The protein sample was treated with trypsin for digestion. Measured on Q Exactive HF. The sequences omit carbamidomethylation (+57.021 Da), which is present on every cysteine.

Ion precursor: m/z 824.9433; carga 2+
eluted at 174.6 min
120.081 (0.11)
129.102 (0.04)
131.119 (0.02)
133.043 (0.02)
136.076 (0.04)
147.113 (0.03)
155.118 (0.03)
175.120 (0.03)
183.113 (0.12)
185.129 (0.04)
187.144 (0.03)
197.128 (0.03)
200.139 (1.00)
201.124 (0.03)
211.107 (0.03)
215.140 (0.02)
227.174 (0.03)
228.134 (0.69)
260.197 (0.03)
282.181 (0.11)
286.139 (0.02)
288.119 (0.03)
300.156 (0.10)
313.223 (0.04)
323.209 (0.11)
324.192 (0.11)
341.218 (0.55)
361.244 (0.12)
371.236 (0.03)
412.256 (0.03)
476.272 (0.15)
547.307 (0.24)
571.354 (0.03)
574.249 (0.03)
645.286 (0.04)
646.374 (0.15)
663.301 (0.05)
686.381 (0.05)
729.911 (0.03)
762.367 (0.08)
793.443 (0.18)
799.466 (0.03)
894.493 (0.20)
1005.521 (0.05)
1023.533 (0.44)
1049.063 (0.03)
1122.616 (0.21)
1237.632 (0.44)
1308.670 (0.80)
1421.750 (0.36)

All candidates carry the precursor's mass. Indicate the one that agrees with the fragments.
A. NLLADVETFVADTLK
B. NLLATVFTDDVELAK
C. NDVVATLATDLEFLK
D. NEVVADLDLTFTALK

Option A.

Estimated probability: 0.99
Assignments: {"imm(F)": 120.081, "y1-H2O": 129.102, "y1": 147.113, "int. LA": 185.129, "int. TL-CO": 187.144, "int. TL-H2O": 197.128, "a2": 200.139, "b2-NH3": 211.107, "int. TL": 215.140, "int. LL": 227.174, "b2": 228.134, "y2": 260.197, "int. ADV": 286.139, "int. ADT": 288.119, "int. LAD": 300.156, "a3": 313.223, "b3-H2O": 323.209, "b3-NH3": 324.192, "b3": 341.218, "y3": 361.244, "b4": 412.256, "y4": 476.272, "y5": 547.307, "y6": 646.374, "y7": 793.443, "y8": 894.493, "y9-H2O": 1005.521, "y9": 1023.533, "y10": 1122.616, "y11": 1237.632, "y12": 1308.670, "y13": 1421.750}